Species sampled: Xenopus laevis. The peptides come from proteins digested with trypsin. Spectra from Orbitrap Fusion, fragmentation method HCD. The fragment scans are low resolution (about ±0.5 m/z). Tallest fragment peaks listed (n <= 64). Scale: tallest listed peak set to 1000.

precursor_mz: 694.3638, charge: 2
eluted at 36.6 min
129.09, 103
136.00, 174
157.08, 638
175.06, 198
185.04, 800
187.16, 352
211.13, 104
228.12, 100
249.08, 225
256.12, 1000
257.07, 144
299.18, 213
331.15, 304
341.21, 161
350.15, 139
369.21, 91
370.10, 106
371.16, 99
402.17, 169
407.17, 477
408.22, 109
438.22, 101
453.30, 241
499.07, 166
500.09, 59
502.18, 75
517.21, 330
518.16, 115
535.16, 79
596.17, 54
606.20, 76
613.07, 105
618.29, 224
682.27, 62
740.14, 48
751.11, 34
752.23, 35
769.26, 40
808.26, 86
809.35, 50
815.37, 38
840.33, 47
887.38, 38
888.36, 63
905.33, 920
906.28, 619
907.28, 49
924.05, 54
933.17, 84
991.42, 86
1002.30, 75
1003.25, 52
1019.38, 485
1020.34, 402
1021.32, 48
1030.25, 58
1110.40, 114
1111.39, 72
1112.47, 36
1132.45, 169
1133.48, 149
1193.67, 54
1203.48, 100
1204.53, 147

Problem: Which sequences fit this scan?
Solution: {"AIAINPDSAQPYK": "99%"}

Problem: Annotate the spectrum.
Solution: 256.12 [b3], 905.33 [y8], 185.04 [b2], 157.08 [a2], 906.28 [y8 iso1], 1019.38 [y9], 407.17 [y3], 1020.34 [y9 iso1], 517.21 [y4-H2O], 453.30 [y8++], 136.00 [Y immonium], 1132.45 [y10], 341.21 [a4], 1133.48 [y10 iso1], 408.22 [y3 iso1], 129.09 [y1-H2O], 228.12 [a3], 1203.48 [y11], 369.21 [b4], 808.26 [y7], 535.16 [y4], 606.20 [y5], 1002.30 [y9-NH3], 888.36 [y8-NH3], 1003.25 [y9-NH3 iso1], 809.35 [y7 iso1], 887.38 [y8-H2O]

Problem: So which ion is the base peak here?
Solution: m/z 256.12 = b3; the first 3 residues (AIA), charge 1+.

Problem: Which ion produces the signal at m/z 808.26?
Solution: The ion y7 accounts for m/z 808.26: the last 7 residues (DSAQPYK), charge 1+.

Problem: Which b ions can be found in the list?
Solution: b2, b3 and b4.